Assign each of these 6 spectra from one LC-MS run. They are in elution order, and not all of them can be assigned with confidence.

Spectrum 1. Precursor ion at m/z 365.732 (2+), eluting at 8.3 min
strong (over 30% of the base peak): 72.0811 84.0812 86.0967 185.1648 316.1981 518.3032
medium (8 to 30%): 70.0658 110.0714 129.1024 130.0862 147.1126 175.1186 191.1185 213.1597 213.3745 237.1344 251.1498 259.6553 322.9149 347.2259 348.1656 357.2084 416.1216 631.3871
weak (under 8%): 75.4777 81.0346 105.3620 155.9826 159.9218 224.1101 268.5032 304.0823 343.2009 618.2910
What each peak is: 175.1186: y1, 518.3032: y5, 259.6553: y5 2+, 631.3871: y6, 316.1981: y6 2+, 213.1597: b2, 185.1648: a2, 72.0811: V immonium, 84.0812: K-NH3 immonium, 86.0967: L/I immonium
Top hit: VLGGTKR - outside chance

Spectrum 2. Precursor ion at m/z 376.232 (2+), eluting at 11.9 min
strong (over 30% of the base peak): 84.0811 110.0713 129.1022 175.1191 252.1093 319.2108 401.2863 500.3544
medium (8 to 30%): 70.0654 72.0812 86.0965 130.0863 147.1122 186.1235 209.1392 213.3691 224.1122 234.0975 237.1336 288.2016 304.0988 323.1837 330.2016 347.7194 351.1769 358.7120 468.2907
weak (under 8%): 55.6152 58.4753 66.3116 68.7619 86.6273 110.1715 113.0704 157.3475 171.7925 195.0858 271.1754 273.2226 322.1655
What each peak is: 175.1191: y1, 288.2016: y2, 401.2863: y3, 500.3544: y4, 319.2108: y5 2+, 347.7194: y6 2+, 252.1093: b3, 351.1769: b4, 271.1754: y2-NH3, 234.0975: b3-H2O, 224.1122: a3, 323.1837: a4, 195.0858: GH internal, 209.1392: HV-CO internal, 237.1336: HV internal, 72.0812: V immonium, 86.0965: L/I immonium, 110.0713: H immonium
Top hit: GGHVIIR - probable
Calculated mass: 750.4501 Da
Residues the ladder does not order: none

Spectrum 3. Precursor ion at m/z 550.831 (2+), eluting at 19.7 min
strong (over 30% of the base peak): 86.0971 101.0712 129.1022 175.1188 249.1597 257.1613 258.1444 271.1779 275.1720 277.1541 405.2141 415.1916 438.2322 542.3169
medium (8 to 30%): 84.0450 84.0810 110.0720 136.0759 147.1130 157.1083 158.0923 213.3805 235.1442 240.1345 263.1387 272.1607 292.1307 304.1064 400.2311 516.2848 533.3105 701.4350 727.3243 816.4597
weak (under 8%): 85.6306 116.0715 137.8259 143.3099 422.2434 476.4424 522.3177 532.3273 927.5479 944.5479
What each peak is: 175.1188: y1, 701.4350: y6, 816.4597: y7, 944.5479: y8, 400.2311: b3, 157.1083: y1-H2O, 158.0923: y1-NH3, 271.1779: y2-NH3, 542.3169: precursor-NH3 2+, 84.0810: K-NH3 immonium, 86.0971: L/I immonium
Top hit: RKDVSNILR - probable
Calculated mass: 1099.6462 Da
Residues the ladder does not order: V4-L8

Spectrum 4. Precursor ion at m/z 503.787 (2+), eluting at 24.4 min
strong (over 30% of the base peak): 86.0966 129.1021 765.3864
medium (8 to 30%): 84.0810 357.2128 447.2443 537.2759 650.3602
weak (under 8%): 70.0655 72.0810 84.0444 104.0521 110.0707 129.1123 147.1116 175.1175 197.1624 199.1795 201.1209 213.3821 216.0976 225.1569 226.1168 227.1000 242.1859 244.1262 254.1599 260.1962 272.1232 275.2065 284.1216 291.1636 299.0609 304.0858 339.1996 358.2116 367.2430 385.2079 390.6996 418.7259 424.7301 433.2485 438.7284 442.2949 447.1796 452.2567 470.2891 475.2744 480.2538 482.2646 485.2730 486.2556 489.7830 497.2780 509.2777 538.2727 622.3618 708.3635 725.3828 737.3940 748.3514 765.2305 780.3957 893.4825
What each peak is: 147.1116: y1, 537.2759: y4, 650.3602: y5, 765.3864: y6, 893.4825: y7, 447.2443: y7 2+, 242.1859: b2, 357.2128: b3, 470.2891: b4, 129.1021: y1-H2O, 748.3514: y6-NH3, 438.7284: y7-NH3 2+, 225.1569: b2-NH3, 339.1996: b3-H2O, 291.1636: b5-H2O 2+, 84.0444: E-H2O immonium, 84.0810: K-NH3 immonium, 86.0966: L/I immonium
Top hit: IKDLENFK - outside chance

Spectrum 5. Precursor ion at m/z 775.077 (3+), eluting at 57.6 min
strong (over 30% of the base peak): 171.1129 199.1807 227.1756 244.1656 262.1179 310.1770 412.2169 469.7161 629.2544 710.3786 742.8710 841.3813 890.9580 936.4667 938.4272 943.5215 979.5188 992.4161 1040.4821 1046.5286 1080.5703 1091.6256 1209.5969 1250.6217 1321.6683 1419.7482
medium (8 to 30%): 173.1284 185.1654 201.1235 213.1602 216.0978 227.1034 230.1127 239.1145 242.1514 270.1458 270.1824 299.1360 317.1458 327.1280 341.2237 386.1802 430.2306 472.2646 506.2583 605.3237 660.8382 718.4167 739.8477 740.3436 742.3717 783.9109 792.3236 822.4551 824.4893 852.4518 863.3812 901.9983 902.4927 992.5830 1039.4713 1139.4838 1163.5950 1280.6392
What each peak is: none made
Top hit: no peptide assigned

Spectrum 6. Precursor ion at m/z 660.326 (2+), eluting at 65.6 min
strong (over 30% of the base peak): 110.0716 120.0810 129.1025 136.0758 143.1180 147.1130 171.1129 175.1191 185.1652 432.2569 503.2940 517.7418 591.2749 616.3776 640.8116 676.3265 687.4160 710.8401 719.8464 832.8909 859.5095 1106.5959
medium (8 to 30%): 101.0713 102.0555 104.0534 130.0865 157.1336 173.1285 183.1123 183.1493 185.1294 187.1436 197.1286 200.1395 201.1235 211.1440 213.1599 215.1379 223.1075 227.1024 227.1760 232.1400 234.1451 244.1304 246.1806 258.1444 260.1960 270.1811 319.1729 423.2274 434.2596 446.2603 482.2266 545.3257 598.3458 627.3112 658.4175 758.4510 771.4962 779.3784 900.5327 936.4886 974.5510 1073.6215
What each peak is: none made
Top hit: no peptide assigned

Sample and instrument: Sample species: Maribacter sp. MAR_2009_72. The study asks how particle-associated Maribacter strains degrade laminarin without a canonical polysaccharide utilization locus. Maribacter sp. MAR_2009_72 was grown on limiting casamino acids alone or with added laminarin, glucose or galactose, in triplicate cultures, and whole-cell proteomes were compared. Conditions of this sample: strain: MAR_2009_72 (DSM 29384); material: cells; medium: HaHa_100V with 0.3 g/L casamino acids; treatment: galactose; dose: 2 g/L; time: harvest at OD600 0.25. Digestion enzyme: trypsin. The instrument was Q Exactive HF, and the fragmentation method was HCD.